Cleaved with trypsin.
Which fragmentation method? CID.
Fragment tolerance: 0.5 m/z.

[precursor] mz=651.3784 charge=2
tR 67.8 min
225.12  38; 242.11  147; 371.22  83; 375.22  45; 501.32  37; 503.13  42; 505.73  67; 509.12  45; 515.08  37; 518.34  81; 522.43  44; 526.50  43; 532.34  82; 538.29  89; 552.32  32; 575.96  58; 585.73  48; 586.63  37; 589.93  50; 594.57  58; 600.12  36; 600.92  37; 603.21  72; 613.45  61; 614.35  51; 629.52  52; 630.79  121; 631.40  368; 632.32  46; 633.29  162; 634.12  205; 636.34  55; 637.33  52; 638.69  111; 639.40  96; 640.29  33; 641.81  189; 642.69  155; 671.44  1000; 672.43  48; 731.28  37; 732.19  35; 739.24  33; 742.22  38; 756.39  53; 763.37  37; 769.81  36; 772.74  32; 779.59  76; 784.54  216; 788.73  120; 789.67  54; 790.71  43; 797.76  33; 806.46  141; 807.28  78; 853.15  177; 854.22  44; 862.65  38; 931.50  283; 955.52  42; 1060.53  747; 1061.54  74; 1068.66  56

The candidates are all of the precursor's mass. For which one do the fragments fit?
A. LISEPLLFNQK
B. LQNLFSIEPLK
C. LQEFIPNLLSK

C, LQEFIPNLLSK. Count of matched b and y ions: 2 for A, 3 for B and 11 for C.

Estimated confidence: near certain
Peak identities: 671.44 y6 | 784.54 y7 | 931.50 y8 | 1060.53 y9 | 242.11 b2 | 371.22 b3 | 518.34 b4 | 631.40 b5 | 955.52 b8 | 1068.66 b9 | 225.12 b2-NH3 | 501.32 b4-NH3 | 613.45 b5-H2O | 632.32 b5 iso1 | 672.43 y6 iso1 | 1061.54 y9 iso1